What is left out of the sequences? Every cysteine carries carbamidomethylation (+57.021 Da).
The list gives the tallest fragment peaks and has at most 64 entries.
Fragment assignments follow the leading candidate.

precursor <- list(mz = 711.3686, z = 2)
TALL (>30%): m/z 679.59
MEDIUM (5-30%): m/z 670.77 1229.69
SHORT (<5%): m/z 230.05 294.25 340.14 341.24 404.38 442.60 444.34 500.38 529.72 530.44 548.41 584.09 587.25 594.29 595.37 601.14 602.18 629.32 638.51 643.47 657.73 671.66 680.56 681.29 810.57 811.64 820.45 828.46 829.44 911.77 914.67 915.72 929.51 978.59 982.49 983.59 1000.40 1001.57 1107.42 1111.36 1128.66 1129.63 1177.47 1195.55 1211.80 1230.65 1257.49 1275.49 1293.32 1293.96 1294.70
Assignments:
594.29  y5
978.59  y9
828.46  b8
1128.66  b11 +TAQ
982.49  b10-H2O
595.37  y5 isotope
829.44  b8 isotope
1129.63  b11 isotope
Peptide call: KGEEGTLLTAQM[Oxidation]K
Estimated confidence: very high, 99%
Next best: -
Mods: oxidation on M12 | Formula: C59H104N16O22S | Mass error: -0.4 ppm | Intensity explained: 11% | Protein's organism: Bacillus subtilis | Observed mass: 1420.723 Da

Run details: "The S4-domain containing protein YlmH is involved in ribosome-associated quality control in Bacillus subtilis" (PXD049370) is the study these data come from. The sample is from Bacillus subtilis subsp. subtilis str. 168. The study looks for new ribosome rescue factors in Bacillus subtilis and identifies YlmH as a ribosome-associated quality control factor. Proteomics of anti-FLAG pull-downs (YlmH-FLAG, other tagged proteins and an untagged control) confirmed that YlmH co-purifies with 50S ribosomal subunit proteins. Conditions of this sample: strain: 168; material: cells; medium: LB; extract: anti-FLAG affinity pull-down, in-gel tryptic digest. The protein sample was treated with trypsin for digestion. The instrument used was Q Exactive Plus. Low-resolution MS/MS; allow 0.5 m/z on fragment masses.